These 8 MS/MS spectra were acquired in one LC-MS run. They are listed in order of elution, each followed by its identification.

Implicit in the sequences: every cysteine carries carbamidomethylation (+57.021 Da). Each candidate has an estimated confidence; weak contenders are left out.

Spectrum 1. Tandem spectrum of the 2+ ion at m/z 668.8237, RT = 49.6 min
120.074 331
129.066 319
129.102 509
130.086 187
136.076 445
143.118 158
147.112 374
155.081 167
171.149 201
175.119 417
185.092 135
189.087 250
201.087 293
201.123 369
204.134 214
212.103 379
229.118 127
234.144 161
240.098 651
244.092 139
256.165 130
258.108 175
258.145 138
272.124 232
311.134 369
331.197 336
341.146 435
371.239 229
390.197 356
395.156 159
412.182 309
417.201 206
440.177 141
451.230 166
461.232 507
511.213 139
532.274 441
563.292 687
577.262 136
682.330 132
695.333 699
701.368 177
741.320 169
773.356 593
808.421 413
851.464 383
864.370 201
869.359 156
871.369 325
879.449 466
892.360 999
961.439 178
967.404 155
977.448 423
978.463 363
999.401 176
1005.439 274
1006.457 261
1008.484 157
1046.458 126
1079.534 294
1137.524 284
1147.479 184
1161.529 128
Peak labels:
147.112 y1
204.134 y2
390.197 y4
461.232 y5
532.274 y6
695.333 y7
808.421 y8
879.449 y9
1008.484 y10
1079.534 y11
258.108 b2
129.102 y1-H2O
130.086 y1-NH3
240.098 b2-H2O
311.134 b3-H2O
440.177 b4-H2O
511.213 b5-H2O
244.092 GEG internal
272.124 AEA internal
136.076 imm. Y
Possible identities:
* EQAEALYAAGEGK	99%
Molecular formula: C57H89N15O22
Precursor error: +1.6 ppm

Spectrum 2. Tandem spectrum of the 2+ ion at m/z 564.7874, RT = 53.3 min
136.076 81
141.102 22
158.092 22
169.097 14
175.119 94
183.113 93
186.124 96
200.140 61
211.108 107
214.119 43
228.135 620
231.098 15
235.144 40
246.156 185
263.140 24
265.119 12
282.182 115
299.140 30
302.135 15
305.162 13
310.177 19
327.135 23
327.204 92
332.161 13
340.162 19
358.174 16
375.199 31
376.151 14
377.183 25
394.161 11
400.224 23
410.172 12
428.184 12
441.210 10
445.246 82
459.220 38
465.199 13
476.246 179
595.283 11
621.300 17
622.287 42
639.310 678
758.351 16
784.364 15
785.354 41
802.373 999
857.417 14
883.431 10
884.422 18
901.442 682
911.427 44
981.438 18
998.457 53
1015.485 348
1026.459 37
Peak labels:
175.119 y1
246.156 y2
375.199 y3
476.246 y4
639.310 y5
802.373 y6
901.442 y7
1015.485 y8
228.135 b2
327.204 b3
158.092 y1-NH3
358.174 y3-NH3
459.220 y4-NH3
621.300 y5-H2O
622.287 y5-NH3
784.364 y6-H2O
785.354 y6-NH3
884.422 y7-NH3
998.457 y8-NH3
211.108 b2-NH3
310.177 b3-NH3
200.140 a2
186.124 NV-CO internal
214.119 NV internal
231.098 TE internal
235.144 VY-CO internal
263.140 VY internal
265.119 YT internal
299.140 YY-CO internal
302.135 TEA internal
327.135 YY internal
376.151 YTE-H2O internal
377.183 NVY internal
394.161 YTE internal
410.172 YYT-H2O internal
428.184 YYT internal
465.199 YTEA internal
136.076 imm. Y
Possible identities:
* INVYYTEAR	99%
Molecular formula: C51H77N13O16
Precursor error: -0.8 ppm

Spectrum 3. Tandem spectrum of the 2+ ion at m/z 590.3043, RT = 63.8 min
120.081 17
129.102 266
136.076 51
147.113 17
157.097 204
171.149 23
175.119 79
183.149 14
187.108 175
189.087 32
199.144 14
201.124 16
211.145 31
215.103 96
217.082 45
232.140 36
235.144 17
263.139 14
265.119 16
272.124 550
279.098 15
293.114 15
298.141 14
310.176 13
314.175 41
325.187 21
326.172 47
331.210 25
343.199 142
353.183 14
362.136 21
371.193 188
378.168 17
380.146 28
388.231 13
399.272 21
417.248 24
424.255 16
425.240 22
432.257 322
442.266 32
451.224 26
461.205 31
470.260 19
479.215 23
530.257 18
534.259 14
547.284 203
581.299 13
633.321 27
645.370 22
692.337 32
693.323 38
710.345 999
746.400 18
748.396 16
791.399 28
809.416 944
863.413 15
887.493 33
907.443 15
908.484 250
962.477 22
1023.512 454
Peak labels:
175.119 y1
232.140 y2
331.210 y3
432.257 y4
547.284 y5
710.345 y6
809.416 y7
908.484 y8
1023.512 y9
157.097 b2
272.124 b3
371.193 b4
470.260 b5
633.321 b6
530.257 y5-NH3
692.337 y6-H2O
693.323 y6-NH3
791.399 y7-H2O
353.183 b4-H2O
129.102 a2
343.199 a4
442.266 a5
581.299 parent-H2O^2
171.149 VV-CO internal
187.108 VD-CO internal
189.087 DT-CO internal
199.144 VV internal
201.124 TV internal
215.103 VD internal
217.082 DT internal
235.144 VY-CO internal
263.139 VY internal
279.098 YD internal
362.136 YDT-H2O internal
378.168 VYD internal
380.146 YDT internal
479.215 VYDT internal
136.076 imm. Y
Possible identities:
* GVDVVYDTVGR	99%
Molecular formula: C51H82N14O18
Precursor error: +0.8 ppm

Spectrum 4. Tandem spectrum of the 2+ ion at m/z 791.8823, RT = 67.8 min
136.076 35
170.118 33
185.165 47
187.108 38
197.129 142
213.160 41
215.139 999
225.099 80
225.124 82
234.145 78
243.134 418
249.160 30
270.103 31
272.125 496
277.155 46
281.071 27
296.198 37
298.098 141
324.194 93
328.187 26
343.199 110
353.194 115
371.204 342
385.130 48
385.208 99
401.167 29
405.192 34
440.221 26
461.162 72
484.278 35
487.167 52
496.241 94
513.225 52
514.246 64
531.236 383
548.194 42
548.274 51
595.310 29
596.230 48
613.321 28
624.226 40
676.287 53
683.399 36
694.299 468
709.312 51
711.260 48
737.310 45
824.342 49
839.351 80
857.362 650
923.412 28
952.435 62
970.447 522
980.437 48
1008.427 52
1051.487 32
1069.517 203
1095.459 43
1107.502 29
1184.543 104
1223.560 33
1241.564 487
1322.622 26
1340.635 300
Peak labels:
234.145 y2
371.204 y3
531.236 y4
694.299 y5
857.362 y6
970.447 y7
1069.517 y8
1184.543 y9
1241.564 y10
1340.635 y11
243.134 b2
613.321 b6
353.194 y3-H2O
513.225 y4-H2O
676.287 y5-H2O
839.351 y6-H2O
952.435 y7-H2O
1223.560 y10-H2O
1322.622 y11-H2O
225.124 b2-H2O
324.194 b3-H2O
496.241 b5-H2O
595.310 b6-H2O
215.139 a2
185.165 IV-CO internal
213.160 IV internal
225.099 HS internal
249.160 LY-CO internal
270.103 CH-CO internal
272.125 VGD internal
277.155 LY internal
298.098 CH internal
328.187 DVL internal
385.130 CHS internal
385.208 IVGD internal
440.221 LYY internal
461.162 YCH internal
487.167 YYC internal
548.194 YCHS internal
624.226 YYCH internal
136.076 imm. Y
Possible identities:
* EIVGDVLYYCHSK	99%
Molecular formula: C71H107N17O22S
Precursor error: +0.2 ppm

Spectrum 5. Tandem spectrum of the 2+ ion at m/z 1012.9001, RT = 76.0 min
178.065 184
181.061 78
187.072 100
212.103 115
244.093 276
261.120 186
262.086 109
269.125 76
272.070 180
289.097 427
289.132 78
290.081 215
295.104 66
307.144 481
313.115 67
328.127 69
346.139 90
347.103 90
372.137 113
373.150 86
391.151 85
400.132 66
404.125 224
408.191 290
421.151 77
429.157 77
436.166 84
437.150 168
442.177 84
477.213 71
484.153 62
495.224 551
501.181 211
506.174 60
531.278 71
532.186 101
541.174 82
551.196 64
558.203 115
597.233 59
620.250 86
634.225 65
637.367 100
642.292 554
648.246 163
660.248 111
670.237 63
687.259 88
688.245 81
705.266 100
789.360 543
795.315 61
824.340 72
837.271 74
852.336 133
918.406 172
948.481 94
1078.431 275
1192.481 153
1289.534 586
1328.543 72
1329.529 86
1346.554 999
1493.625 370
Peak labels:
307.144 y2
408.191 y3
495.224 y4
642.292 y5
789.360 y6
918.406 y7
1078.431 y8
1192.481 y9
1289.534 y10
1346.554 y11
1493.625 y12
244.093 b3
404.125 b4
532.186 b5
289.132 y2-H2O
477.213 y4-H2O
1328.543 y11-H2O
1329.529 y11-NH3
187.072 GE internal
212.103 PN internal
262.086 TC internal
269.125 GPN internal
272.070 EC-H2O internal
289.097 CQ internal
290.081 EC internal
347.103 GEC internal
372.137 PNC internal
429.157 GPNC internal
436.166 CQF internal
437.150 CEF internal
501.181 PNCE internal
551.196 NCEF internal
648.246 PNCEF internal
795.315 PNCEFF internal
Possible identities:
* GGECQFGPNCEFFSTCK	99%
Molecular formula: C85H121N23O29S3
Precursor error: -0.3 ppm

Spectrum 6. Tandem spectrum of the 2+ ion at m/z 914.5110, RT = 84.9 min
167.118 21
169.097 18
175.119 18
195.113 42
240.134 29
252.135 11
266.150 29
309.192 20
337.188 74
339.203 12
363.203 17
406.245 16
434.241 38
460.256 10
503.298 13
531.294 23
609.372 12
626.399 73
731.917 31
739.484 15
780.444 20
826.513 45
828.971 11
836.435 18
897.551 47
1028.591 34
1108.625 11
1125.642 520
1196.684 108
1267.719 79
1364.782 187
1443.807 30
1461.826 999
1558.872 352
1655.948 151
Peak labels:
175.119 y1
626.399 y6
739.484 y7
826.513 y8
897.551 y9
1028.591 y10
1125.642 y11
1196.684 y12
1267.719 y13
1364.782 y14
1461.826 y15
1558.872 y16
609.372 y6-NH3
1108.625 y11-NH3
1443.807 y15-H2O
252.135 b3-H2O
167.118 PP-CO internal
169.097 PA internal
195.113 PP internal
240.134 PAA internal
266.150 PPA internal
337.188 PPAA internal
339.203 PVAA internal
363.203 PPPA internal
434.241 PPPAA internal
460.256 PPPPA internal
531.294 PPPPAA internal
Possible identities:
* ATPPPPAAPMASIPVAAIR	99%
Molecular formula: C83H138N22O22S
Precursor error: -0.1 ppm

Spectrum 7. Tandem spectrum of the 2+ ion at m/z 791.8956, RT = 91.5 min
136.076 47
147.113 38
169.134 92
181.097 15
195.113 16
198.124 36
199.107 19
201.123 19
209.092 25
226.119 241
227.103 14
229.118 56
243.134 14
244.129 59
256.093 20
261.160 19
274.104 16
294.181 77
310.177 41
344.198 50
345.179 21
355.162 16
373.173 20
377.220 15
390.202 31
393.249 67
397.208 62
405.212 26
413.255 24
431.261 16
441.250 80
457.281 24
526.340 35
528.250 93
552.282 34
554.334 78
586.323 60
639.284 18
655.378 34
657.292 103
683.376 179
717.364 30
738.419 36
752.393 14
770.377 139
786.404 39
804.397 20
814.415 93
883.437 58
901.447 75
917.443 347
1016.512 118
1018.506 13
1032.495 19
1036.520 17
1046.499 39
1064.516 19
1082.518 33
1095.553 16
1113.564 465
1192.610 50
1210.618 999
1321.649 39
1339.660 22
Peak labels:
147.113 y1
310.177 y2
397.208 y3
528.250 y4
657.292 y5
770.377 y6
917.443 y7
1016.512 y8
1113.564 y9
1210.618 y10
1339.660 y11
244.129 b3
373.173 b4
639.284 y5-H2O
1095.553 y9-H2O
1192.610 y10-H2O
1321.649 y11-H2O
226.119 b3-H2O
355.162 b4-H2O
345.179 a4
195.113 PP internal
199.107 EP-CO internal
201.123 VE-CO internal
209.092 EP-H2O internal
227.103 EP internal
229.118 VE internal
243.134 LE internal
261.160 FL internal
294.181 PPV internal
344.198 PVF internal
390.202 FLE internal
441.250 PPVF internal
457.281 PVFL internal
554.334 PPVFL internal
586.323 PVFLE internal
683.376 PPVFLE internal
717.364 PVFLEM internal
136.076 imm. Y
Possible identities:
* GSVEPPVFLEMSYK	99%
Molecular formula: C73H111N15O22S
Precursor error: +1.1 ppm

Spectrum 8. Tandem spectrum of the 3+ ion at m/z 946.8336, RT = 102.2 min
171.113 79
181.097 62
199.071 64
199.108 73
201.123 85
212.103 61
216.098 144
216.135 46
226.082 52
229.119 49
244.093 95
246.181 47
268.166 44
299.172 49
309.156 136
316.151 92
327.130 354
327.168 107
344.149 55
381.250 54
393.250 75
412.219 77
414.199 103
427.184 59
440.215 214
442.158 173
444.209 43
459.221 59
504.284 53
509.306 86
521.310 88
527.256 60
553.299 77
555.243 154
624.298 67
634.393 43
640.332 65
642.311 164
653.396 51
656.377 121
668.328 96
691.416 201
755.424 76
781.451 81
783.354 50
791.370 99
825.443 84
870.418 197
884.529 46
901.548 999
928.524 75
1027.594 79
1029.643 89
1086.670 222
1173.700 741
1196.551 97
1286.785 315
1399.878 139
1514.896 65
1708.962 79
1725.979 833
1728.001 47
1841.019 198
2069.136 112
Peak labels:
246.181 y2
393.250 y3
521.310 y4
634.393 y5
691.416 y6
901.548 y8
1029.643 y9
1086.670 y10
1173.700 y11
1286.785 y12
1399.878 y13
1514.896 y14
1725.979 y16
1841.019 y17
2069.136 y19
244.093 b2
504.284 y4-NH3
884.529 y8-NH3
1708.962 y16-NH3
226.082 b2-H2O
216.098 a2
171.113 IG internal
181.097 PT-H2O internal
199.108 PT internal
201.123 SL internal
212.103 PN internal
229.119 LD internal
268.166 PIG internal
299.172 GLQ internal
309.156 PTQ-H2O internal
316.151 SLD internal
327.130 DPN internal
327.168 PTQ internal
381.250 PIGL internal
414.199 PTQS internal
440.215 IDPN internal
442.158 DPND internal
444.209 QSLD internal
509.306 PIGLQ internal
553.299 PNDLI internal
640.332 PNDLIS internal
642.311 PTQSLD internal
656.377 PIGLQF internal
Possible identities:
* NEPTQSLDIDPNDLISGKPIGLQFVK	99%
Molecular formula: C126H204N32O42
Precursor error: -0.7 ppm

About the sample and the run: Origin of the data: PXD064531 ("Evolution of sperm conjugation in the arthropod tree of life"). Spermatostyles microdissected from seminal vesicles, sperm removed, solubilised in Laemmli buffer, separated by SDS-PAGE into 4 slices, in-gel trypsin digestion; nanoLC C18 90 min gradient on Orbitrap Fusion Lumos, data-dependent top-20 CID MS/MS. Digest: trypsin. Measurements were performed with Orbitrap Fusion Lumos as the instrument.